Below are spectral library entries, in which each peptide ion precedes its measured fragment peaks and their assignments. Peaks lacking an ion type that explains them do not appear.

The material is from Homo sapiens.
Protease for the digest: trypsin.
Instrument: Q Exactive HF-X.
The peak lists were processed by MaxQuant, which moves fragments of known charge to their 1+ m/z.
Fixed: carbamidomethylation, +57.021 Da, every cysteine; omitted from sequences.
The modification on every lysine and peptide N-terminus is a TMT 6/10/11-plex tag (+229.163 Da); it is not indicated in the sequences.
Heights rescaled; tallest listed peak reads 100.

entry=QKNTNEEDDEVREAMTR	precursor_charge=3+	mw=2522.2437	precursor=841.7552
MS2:
m=112.087;h=2 <immonium R-NH3>
m=158.093;h=1 <y1-NH3>
m=175.119;h=14 <y1>
m=230.171;h=12 <whole tag>
m=259.141;h=1 <y2-NH3>
m=276.167;h=1 <y2>
m=330.235;h=1 <a1>
m=358.230;h=3 <b1>
m=478.246;h=5 <y4>
m=522.816;h=1 <b5(2+)>
m=607.289;h=4 <y5>
m=746.363;h=1 <y6-NH3>
m=763.390;h=1 <y6>
m=829.532;h=2 <b3>
m=862.458;h=14 <y7>
m=930.580;h=1 <b4>
m=973.490;h=3 <y8-H2O>
m=974.476;h=2 <y8-NH3>
m=991.502;h=19 <y8>
m=1089.503;h=3 <y9-NH3>
m=1106.528;h=22 <y9>
m=1145.671;h=2 <a6>
m=1166.061;h=1 <b16-H2O(2+)>
m=1173.666;h=4 <b6>
m=1221.556;h=4 <y10>
m=1302.709;h=3 <b7>
m=1350.600;h=3 <y11>
m=1417.736;h=8 <b8>
m=1532.764;h=8 <b9>
m=1661.810;h=4 <b10>
m=1760.880;h=1 <b11>
m=1808.775;h=1 <y15>
m=1916.979;h=1 <b12>
m=2018.026;h=1 <a13>
m=2046.022;h=1 <b13>
m=2149.009;h=1 <y16-NH3>
m=2166.034;h=2 <y16>
m=2523.260;h=100 <precursor>
Confidence: almost certain

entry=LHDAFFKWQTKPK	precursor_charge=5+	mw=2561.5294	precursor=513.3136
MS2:
m=110.072;h=39 <immonium H>
m=120.081;h=39 <immonium F>
m=159.092;h=12 <immonium W>
m=230.171;h=66 <whole tag>
m=240.661;h=33 <b2(2+)>
m=315.260;h=11 <a1>
m=343.255;h=30 <b1>
m=376.277;h=8 <y1>
m=452.319;h=2 <a2>
m=459.314;h=3 <int. TK>
m=473.330;h=29 <y2>
m=480.314;h=11 <b2>
m=505.335;h=5 <int. FK>
m=567.347;h=4 <a3>
m=595.342;h=100 <b3>
m=638.384;h=7 <a4>
m=652.405;h=2 <int. FFK>
m=666.379;h=43 <b4>
m=785.453;h=7 <a5>
m=813.448;h=8 <b5>
m=830.589;h=6 <y3>
m=931.637;h=20 <y4>
m=1042.667;h=9 <y5-NH3>
m=1059.696;h=14 <y5>
m=1245.775;h=16 <y6>
m=1289.782;h=2 <a7>
m=1317.777;h=14 <b7>
m=1603.035;h=18 <y7>
m=1733.077;h=3 <y8-NH3>
m=1750.103;h=26 <y8>
m=1880.147;h=2 <y9-NH3>
m=1897.174;h=19 <y9>
m=1968.210;h=14 <y10>
m=2083.234;h=7 <y11>
Confidence: almost certain